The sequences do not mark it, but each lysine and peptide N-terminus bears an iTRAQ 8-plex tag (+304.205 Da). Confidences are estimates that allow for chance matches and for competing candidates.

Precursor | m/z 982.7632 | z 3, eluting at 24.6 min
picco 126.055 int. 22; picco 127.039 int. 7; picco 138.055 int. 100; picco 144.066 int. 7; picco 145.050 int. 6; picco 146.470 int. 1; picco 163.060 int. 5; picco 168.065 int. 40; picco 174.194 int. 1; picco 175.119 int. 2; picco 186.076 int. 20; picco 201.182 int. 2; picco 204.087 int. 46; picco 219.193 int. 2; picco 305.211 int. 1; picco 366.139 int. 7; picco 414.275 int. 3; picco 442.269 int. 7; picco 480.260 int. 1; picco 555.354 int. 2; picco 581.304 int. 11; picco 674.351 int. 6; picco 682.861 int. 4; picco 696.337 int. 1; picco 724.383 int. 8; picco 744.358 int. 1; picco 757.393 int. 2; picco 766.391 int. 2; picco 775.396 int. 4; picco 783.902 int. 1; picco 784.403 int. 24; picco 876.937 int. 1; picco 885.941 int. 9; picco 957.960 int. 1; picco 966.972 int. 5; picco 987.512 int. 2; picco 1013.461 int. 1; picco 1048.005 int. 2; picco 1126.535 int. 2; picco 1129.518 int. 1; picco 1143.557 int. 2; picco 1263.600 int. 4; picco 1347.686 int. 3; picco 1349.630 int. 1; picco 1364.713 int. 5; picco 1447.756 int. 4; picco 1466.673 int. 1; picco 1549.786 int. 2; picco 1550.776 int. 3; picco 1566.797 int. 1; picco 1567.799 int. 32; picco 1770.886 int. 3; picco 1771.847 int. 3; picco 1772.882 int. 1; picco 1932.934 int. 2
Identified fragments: 175.119 = y1 | 480.260 = y4 | 581.304 = y5 | 696.337 = y6 | 442.269 = b1 | 555.354 = b2 | 414.275 = a1 | 138.055 = HexNAc fragment | 144.066 = HexNAc fragment | 168.065 = HexNAc-2H2O | 186.076 = HexNAc-H2O | 204.087 = HexNAc | 366.139 = HexHexNAc | 682.861 = Y0^2 | 784.403 = Y1^2 | 885.941 = Y2^2 | 966.972 = Y3^2 | 1048.005 = Y4^2 | 1364.713 = Y0 | 1567.799 = Y1 | 1770.886 = Y2 | 1932.934 = Y3 | 305.211 = intact tag
What it could be:
* HLN[Glycan:HexNAc3Hex6]DTFSAR (fairly confident, 90%)
Calculated monoisotopic mass: 2945.2702 Da | Explained intensity: 76% | Observed mass: 2945.268 Da

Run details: Organism(s): Bos taurus. Conditions of this sample: material: serum; extract: abundant protein depletion (ProteoMiner), tryptic peptides. The digest was prepared with trypsin. Instrument: LTQ Orbitrap (fragmentation by HCD).